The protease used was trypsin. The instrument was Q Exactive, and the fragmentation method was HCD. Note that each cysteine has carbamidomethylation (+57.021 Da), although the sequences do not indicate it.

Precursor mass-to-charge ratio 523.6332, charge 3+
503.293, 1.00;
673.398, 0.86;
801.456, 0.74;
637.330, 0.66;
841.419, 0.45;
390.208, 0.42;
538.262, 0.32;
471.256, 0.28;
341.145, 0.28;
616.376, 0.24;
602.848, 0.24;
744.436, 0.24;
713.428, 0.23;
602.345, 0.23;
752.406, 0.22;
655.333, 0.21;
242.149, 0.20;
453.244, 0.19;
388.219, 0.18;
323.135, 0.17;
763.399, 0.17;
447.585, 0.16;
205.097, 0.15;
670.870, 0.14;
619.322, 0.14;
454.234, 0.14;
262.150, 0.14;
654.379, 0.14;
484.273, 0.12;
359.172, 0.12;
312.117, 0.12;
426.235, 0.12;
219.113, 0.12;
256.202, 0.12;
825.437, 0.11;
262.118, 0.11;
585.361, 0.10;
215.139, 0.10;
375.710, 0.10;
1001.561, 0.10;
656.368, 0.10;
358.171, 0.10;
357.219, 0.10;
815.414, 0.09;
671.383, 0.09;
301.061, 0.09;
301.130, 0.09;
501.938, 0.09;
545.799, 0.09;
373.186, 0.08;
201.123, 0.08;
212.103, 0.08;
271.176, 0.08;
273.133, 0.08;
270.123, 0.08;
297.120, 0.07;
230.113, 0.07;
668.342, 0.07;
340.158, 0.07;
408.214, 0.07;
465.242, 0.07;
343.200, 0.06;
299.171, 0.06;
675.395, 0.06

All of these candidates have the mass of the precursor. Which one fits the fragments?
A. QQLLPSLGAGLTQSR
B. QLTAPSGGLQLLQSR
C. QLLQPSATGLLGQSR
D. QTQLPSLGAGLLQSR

Answer D: QTQLPSLGAGLLQSR. Matched fragment ions of the b and y series: 2 for A, 9 for B, 4 for C and 13 for D.

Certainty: secure
Marked peaks:
201.123: int. SL
212.103: b(2)-18
230.113: b(2)
242.149: int. QL
262.150: y(2)
299.171: int. LGAG
340.158: b(3)-18
341.145: b(3)-17
343.200: int. TQL
358.171: b(3)
373.186: y(3)-17
390.208: y(3)
426.235: int. QLPS
453.244: b(4)-18
454.234: b(4)-17
471.256: b(4)
503.293: y(4)
616.376: y(5)
637.330: b(6)-18
655.333: b(6)
656.368: y(6)-17
673.398: y(6)
744.436: y(7)
801.456: y(8)
825.437: b(8)
1001.561: y(10)